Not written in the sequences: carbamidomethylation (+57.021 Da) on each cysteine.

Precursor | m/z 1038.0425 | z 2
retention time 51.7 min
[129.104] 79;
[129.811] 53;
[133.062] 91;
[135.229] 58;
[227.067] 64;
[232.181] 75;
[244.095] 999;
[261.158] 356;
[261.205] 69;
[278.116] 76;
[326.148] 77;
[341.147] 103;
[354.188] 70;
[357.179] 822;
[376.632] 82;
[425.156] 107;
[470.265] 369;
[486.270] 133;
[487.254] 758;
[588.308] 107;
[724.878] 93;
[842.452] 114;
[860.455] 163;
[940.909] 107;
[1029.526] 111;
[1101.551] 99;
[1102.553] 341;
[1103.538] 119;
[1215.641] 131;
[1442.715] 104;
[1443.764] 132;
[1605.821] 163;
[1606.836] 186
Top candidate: DQLIYNLLKEEQTPQ[Deamidated]NK, very likely; DQLIYNLLKEEQTPQN[Deamidated]K, long shot
Modified residues: deamidation on Q15
Chemical formula: C91H147N23O32
Calculated mass: 2074.0583 Da
Precursor mass error: +5.9 ppm
Matched intensity: 77%
Cleavages seen: 8 of 16
Protein: L-lactate dehydrogenase A chain (LDHA, P00338)
Location: 6-22
Organism: Homo sapiens
Order not shown by the fragments: D1-Q2, Y5-L7, K9-Q12, P14-Q15, N16-K17
Labelled peaks for the leading candidate: y1-H2O at 129.104 | b2-NH3 at 227.067 | b2 at 244.095 | y2 at 261.158 | YN internal at 278.116 | PQ[Deamidated]N internal at 341.147 | b3 at 357.179 | b4 at 470.265 | y4 at 487.254 | y5 at 588.308 | b7-H2O at 842.452 | b7 at 860.455 | prec-NH3^2+ at 1029.526 | y9 at 1102.553 | y10 at 1215.641 | y13 at 1605.821 | y13 13C at 1606.836

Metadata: Species: Homo sapiens. Proteolysis: trypsin. Precursors were fragmented using HCD.